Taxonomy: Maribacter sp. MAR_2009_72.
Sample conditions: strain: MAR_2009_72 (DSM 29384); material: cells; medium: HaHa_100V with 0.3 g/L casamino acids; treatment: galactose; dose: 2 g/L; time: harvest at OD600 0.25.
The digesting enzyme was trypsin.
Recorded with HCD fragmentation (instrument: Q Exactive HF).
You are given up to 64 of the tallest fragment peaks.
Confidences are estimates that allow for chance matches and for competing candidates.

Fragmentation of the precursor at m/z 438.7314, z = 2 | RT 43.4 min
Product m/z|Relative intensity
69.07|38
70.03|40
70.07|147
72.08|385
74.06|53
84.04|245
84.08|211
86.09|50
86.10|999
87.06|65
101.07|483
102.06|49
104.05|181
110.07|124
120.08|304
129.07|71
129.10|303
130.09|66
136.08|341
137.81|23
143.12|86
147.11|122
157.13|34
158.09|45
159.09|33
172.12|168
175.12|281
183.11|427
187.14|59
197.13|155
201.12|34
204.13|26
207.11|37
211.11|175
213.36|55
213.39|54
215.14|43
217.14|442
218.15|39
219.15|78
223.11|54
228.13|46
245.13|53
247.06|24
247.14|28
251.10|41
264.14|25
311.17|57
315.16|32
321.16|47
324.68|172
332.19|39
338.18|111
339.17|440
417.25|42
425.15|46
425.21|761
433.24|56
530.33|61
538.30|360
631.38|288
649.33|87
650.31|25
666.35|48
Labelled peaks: 72.08 = imm V; 84.04 = a(1); 86.10 = imm L/I; 101.07 = imm Q; 136.08 = imm Y; 158.09 = y(1)-NH3; 175.12 = y(1); 183.11 = a(2); 201.12 = int IS; 211.11 = b(2); 223.11 = int SY-CO; 228.13 = int VQ; 251.10 = int SY; 311.17 = a(3); 321.16 = b(3)-H2O; 324.68 = y(5)-H2O++; 338.18 = y(2); 339.17 = b(3); 425.21 = y(3); 538.30 = y(4); 649.33 = y(5)-NH3; 666.35 = y(5)
Likeliest peptide: (pyro)-QVQISYR
Certainty: 99%
Mods: cyclisation to pyroglutamate on the N-terminus
Mass error: -2.1 ppm
Explained intensity: 59%
Bonds covered: 5 of 6
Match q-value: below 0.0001